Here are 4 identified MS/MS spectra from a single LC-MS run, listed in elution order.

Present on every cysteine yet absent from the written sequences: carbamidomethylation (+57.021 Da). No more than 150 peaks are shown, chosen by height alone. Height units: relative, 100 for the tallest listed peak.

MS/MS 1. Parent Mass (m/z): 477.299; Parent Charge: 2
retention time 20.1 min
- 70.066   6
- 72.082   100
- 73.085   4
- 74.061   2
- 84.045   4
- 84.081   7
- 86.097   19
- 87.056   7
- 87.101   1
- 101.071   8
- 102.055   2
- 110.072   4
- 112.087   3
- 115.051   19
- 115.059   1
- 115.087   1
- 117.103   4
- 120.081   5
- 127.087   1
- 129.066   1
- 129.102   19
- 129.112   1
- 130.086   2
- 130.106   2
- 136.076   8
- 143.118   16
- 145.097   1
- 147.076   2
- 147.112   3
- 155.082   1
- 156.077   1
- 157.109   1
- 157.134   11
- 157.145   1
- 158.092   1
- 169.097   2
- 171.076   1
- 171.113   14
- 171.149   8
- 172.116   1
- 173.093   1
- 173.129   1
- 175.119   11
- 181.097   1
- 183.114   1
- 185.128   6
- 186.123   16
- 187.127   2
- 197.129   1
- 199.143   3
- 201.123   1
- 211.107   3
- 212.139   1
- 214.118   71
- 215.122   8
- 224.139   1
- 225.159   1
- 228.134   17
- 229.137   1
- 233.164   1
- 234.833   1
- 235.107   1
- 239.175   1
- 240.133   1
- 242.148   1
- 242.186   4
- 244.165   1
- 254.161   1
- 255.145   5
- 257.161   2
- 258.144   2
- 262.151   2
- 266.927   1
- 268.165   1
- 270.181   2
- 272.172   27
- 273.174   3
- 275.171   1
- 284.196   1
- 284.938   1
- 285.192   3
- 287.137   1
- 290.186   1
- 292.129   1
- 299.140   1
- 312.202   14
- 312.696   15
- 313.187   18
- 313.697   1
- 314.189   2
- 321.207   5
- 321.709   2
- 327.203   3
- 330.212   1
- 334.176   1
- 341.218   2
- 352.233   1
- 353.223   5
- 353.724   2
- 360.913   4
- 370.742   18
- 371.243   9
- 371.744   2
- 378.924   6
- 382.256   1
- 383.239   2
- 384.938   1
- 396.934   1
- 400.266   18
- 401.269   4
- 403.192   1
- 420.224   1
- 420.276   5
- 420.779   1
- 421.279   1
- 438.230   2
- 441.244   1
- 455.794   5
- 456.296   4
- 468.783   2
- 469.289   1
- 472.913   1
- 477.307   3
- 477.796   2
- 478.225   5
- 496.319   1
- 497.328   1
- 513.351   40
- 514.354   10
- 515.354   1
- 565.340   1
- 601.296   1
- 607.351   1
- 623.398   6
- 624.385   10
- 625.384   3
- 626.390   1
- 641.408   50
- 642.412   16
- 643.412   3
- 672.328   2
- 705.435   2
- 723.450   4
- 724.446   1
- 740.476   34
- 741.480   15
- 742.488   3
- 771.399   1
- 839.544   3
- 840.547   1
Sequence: (+43.01)-AVVQLKPR
Assignment confidence: 0.99
Close rivals: none close
Protein: Plectin (PLEC, Q15149)
Protein's organism: Homo sapiens
Order not fixed by the main ion series: none
Fragment assignments: {"175.119": "y1", "272.172": "y2", "400.266": "y3", "513.351": "y4", "641.408": "y5", "321.207": "y5^2+", "740.476": "y6", "370.742": "y6^2+", "839.544": "y7", "420.276": "y7^2+", "115.051": "b1", "214.118": "b2", "313.187": "b3", "441.244": "b4", "157.109": "y1-H2O", "158.092": "y1-NH3", "254.161": "y2-H2O", "255.145": "y2-NH3", "382.256": "y3-H2O", "383.239": "y3-NH3", "496.319": "y4-NH3", "624.385": "y5-NH3", "312.696": "y5-NH3^2+", "723.450": "y6-NH3", "87.056": "a1", "186.123": "a2", "285.192": "a3", "468.783": "p-NH3^2+", "171.149": "internal VV-CO", "199.143": "internal VV", "228.134": "internal VQ", "242.148": "internal QL", "242.186": "internal LK", "327.203": "internal VVQ", "341.218": "internal VQL", "70.066": "immonium P", "72.082": "immonium V", "84.045": "immonium Q-NH3", "84.081": "immonium K-NH3", "86.097": "immonium L/I", "101.071": "immonium Q", "112.087": "immonium R-NH3", "129.112": "immonium R", "73.085": "immonium V 13C", "87.101": "immonium L/I 13C", "187.127": "a2 13C", "215.122": "b2 13C", "229.137": "internal VQ 13C", "273.174": "y2 13C", "314.189": "b3 13C", "321.709": "y5^2+ 13C", "371.243": "y6^2+ 13C", "371.744": "y6^2+ 13C2", "401.269": "y3 13C", "420.779": "y7^2+ 13C", "421.279": "y7^2+ 13C2", "469.289": "p-NH3^2+ 13C", "514.354": "y4 13C", "515.354": "y4 13C2", "625.384": "y5-NH3 13C", "626.390": "y5-NH3 13C2", "642.412": "y5 13C", "643.412": "y5 13C2", "741.480": "y6 13C", "742.488": "y6 13C2", "840.547": "y7 13C"}

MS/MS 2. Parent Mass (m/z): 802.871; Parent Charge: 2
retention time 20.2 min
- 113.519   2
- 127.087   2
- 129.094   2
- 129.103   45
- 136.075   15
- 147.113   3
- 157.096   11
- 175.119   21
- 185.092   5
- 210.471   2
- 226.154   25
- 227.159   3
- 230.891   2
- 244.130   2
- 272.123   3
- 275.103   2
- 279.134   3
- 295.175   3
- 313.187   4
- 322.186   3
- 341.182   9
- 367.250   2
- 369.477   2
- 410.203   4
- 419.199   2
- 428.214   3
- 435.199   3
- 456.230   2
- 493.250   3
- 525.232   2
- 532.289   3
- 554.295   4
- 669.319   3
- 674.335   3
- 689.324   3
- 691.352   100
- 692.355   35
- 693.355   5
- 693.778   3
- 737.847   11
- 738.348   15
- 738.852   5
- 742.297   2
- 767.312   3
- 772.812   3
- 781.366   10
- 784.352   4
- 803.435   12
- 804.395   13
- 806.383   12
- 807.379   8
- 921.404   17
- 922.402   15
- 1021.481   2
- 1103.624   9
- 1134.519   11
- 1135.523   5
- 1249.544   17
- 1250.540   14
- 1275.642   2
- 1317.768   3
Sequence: (+43.01)-SPKDNVDDPTGNFR
Assignment confidence: 0.99
Close rivals: none close
Protein: Vesicular integral-membrane protein VIP36 (LMAN2, Q12907)
Protein's organism: Homo sapiens
Order not fixed by the main ion series: N5-V6, P9-T10, G11-N12
Fragment assignments: {"175.119": "y1", "322.186": "y2", "493.250": "y4", "691.352": "y6", "806.383": "y7", "921.404": "y8", "1134.519": "y10", "1249.544": "y11", "689.324": "y12^2+", "737.847": "y13^2+", "419.199": "y3-NH3", "226.154": "internal PK", "244.130": "internal KD", "341.182": "internal PKD", "554.295": "internal PKDNV", "669.319": "internal PKDNVD", "227.159": "internal PK 13C", "692.355": "y6 13C", "693.355": "y6 13C2", "738.348": "y13^2+ 13C", "738.852": "y13^2+ 13C2", "807.379": "y7 13C", "922.402": "y8 13C", "1135.523": "y10 13C", "1250.540": "y11 13C"}

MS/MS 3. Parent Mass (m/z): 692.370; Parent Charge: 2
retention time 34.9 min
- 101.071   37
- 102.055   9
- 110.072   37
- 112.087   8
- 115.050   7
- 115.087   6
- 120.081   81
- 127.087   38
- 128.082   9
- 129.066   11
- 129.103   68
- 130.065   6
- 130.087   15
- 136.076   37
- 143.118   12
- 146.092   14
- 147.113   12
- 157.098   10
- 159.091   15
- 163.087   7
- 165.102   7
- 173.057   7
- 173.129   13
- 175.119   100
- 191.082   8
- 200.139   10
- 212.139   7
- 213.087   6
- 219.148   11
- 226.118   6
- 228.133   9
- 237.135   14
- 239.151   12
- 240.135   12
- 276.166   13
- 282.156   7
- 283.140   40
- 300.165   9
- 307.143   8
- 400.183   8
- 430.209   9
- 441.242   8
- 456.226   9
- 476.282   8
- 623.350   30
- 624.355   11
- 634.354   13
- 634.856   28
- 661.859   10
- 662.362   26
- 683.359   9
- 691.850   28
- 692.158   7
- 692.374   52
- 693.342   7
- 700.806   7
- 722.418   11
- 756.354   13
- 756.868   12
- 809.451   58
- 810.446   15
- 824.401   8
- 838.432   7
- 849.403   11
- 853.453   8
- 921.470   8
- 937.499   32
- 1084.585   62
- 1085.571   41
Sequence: (+43.01)-QKFQSVFTVTR
Assignment confidence: 0.99
Close rivals: none close
Protein: Complement C1q subcomponent subunit C (C1QC, P02747)
Protein's organism: Homo sapiens
Order not fixed by the main ion series: Q1-K2, F3-Q4, T8-V9
Fragment assignments: {"175.119": "y1", "276.166": "y2", "476.282": "y4", "623.350": "y5", "722.418": "y6", "809.451": "y7", "1084.585": "y9", "300.165": "b2", "282.156": "b2-H2O", "283.140": "b2-NH3", "430.209": "b3-NH3", "683.359": "p-H2O^2+", "692.374": "p^2+", "101.071": "immonium Q", "112.087": "immonium R-NH3", "120.081": "immonium F", "624.355": "y5 13C"}

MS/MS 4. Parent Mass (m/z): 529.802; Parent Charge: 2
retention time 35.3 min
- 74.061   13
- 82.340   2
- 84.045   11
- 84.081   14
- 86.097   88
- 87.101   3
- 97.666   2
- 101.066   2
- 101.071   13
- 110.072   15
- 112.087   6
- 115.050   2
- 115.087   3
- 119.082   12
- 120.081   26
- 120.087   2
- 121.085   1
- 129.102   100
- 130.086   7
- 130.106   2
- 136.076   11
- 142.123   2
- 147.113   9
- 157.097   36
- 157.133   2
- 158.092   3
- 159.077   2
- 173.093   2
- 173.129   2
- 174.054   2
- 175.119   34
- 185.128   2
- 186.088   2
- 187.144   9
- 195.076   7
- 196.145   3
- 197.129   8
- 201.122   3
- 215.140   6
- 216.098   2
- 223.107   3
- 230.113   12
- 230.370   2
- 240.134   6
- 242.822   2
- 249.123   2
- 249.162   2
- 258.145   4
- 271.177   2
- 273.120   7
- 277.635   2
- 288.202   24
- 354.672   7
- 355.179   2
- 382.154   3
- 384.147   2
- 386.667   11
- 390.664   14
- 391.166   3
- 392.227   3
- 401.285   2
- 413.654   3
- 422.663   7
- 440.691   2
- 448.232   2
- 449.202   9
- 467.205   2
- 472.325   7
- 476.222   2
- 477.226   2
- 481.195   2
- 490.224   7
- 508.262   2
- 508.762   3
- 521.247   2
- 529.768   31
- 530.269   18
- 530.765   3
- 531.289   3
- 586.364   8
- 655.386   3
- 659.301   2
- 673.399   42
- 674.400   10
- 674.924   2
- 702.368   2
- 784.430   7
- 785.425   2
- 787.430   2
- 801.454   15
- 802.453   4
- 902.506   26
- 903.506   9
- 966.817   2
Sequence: (+43.01)-ITQSNAILR
Assignment confidence: 0.99
Close rivals: none close
Order not fixed by the main ion series: none
Fragment assignments: {"175.119": "y1", "288.202": "y2", "401.285": "y3", "472.325": "y4", "586.364": "y5", "673.399": "y6", "801.454": "y7", "902.506": "y8", "157.097": "b1", "258.145": "b2", "158.092": "y1-NH3", "271.177": "y2-NH3", "655.386": "y6-H2O", "784.430": "y7-NH3", "392.227": "y7-H2O^2+", "240.134": "b2-H2O", "129.102": "a1", "157.133": "internal AI-CO", "185.128": "internal AI", "186.088": "internal NA", "216.098": "internal QS", "230.113": "internal TQ", "273.120": "internal SNA", "74.061": "immonium T", "84.045": "immonium Q-NH3", "86.097": "immonium L/I", "101.071": "immonium Q", "112.087": "immonium R-NH3", "87.101": "immonium L/I 13C", "130.106": "a1 13C", "674.400": "y6 13C", "802.453": "y7 13C", "903.506": "y8 13C"}

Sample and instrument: The sample was prepared from Homo sapiens. Digestion protease: trypsin. MS/MS fragmentation: HCD.